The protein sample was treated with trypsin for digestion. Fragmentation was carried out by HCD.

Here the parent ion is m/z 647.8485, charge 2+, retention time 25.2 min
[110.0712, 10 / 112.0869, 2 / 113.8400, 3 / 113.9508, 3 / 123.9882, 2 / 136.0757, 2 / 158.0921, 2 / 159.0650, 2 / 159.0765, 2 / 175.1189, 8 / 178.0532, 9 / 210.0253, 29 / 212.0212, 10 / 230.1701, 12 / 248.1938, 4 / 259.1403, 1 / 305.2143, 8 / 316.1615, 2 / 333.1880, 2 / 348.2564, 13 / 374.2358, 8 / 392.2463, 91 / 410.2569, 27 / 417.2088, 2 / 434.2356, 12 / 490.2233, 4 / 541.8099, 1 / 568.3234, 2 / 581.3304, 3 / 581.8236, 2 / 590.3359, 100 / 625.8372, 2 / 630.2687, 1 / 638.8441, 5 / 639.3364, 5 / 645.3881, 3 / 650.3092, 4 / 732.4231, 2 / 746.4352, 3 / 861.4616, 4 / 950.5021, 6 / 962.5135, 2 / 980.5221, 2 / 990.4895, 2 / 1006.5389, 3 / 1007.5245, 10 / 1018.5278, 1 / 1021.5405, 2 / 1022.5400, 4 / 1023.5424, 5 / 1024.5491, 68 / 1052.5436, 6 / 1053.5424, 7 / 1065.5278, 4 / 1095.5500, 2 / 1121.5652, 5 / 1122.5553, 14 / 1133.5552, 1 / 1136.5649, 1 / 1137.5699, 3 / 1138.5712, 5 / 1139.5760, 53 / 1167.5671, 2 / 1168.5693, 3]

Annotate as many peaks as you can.
175.12 is y(1) +R, 333.19 is y(3) +GT, 434.24 is y(4) +T, 650.31 is y(6) +SE, 541.81 is y(7)^2 +K[+304.2071], 590.34 is y(8)^2 +P, 645.39 is b(3) +DPK[+304.2071], 732.42 is b(4) +S, 861.46 is b(5) +E, 962.51 is b(6) +T, 158.09 is y(1)-NH3, 259.14 is y(2)-NH3, 316.16 is y(3)-NH3, 417.21 is y(4)-NH3, 581.33 is y(8)-H2O^2, 581.82 is y(8)-NH3^2, 638.84 is precursor-H2O^2, 639.34 is precursor-NH3^2, 746.44 is int(PK[+304.2071]SE), 112.09 is imm(R-NH3), 305.21 is cleaved tag

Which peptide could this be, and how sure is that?
* DPK[+304.2071]SETGTR | 99%

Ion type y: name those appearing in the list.
y1, y3, y4, y6, y7 and y8.

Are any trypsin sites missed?
missed=1; after K3.

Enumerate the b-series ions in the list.
b3, b4, b5 and b6.